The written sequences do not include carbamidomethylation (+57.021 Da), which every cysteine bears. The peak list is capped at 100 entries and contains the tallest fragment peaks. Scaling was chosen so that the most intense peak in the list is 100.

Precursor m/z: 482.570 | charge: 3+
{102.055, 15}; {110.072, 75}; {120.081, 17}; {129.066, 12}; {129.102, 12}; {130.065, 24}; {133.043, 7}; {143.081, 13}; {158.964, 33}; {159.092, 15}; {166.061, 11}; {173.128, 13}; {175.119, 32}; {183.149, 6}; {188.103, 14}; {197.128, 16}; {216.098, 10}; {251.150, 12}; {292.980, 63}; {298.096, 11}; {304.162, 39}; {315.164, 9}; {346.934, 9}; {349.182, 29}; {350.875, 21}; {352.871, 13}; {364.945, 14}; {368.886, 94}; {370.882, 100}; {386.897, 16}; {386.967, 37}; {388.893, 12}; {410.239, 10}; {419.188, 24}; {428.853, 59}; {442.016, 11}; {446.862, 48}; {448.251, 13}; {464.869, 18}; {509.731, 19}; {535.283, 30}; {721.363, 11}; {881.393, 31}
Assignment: NTVLHCWSVSSR
Assignment confidence: near certain, 99%
Alternative assignments: none close
Modifications: only the fixed ones; Chemical formula: C61H96N20O19S; Explained intensity: 28%; Bonds covered: 9 of 11; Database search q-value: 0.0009; Protein: Resistin (Retn, F7EKN8); Measured neutral mass: 1444.688 Da
Peak identities: imm H 110.072 | imm C(cam) 133.043 | imm W 159.092 | y1 175.119 | a2 188.103 | b2 216.098 | b3 315.164 | y3 349.182 | b4-H2O 410.239 | y4 448.251 | y8^2 509.731 | y5 535.283 | y6 721.363 | y7 881.393

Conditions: Species of origin: Rattus norvegicus. Recorded for this sample: method: nanoLC-MS/MS, data-dependent acquisition, label-free. Proteins were cut into peptides with trypsin.